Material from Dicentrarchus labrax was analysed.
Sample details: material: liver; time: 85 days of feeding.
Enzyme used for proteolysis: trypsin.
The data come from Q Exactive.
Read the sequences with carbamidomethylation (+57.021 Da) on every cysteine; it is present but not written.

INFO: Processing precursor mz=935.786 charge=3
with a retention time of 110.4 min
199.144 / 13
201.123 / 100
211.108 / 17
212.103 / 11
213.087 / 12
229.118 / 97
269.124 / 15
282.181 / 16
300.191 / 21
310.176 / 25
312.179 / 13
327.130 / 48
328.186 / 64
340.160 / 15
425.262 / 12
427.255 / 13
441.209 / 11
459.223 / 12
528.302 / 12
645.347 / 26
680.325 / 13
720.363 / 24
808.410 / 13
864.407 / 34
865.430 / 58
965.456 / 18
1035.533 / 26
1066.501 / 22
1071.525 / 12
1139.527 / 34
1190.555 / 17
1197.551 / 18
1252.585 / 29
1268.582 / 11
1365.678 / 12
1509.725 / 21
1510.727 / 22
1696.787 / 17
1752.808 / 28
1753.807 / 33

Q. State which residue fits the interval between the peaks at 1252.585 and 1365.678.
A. Peak-to-peak difference 113.093; matches leucine or isoleucine (L/I), residue mass 113.084.

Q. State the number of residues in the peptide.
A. Residues: 27.

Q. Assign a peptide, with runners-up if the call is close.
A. EVVVTPNGAWGGEGSLGCGIGYGYLHR, 0.99

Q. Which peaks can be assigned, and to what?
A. [(199.144, "int. VV"), (201.123, "a2"), (211.108, "b2-H2O"), (212.103, "int. PN"), (229.118, "b2"), (269.124, "int. PNG"), (300.191, "a3"), (310.176, "b3-H2O"), (312.179, "y2"), (328.186, "b3"), (340.160, "int. PNGA"), (425.262, "y3"), (427.255, "b4"), (528.302, "b5"), (645.347, "y5"), (808.410, "y6"), (865.430, "y7"), (1035.533, "y9"), (1139.527, "y22++"), (1252.585, "y11"), (1365.678, "y12"), (1509.725, "y14"), (1510.727, "y14 isotope"), (1752.808, "y17"), (1753.807, "y17 isotope")]

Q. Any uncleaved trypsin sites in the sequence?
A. None present.

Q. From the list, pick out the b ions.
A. b2, b3, b4 and b5.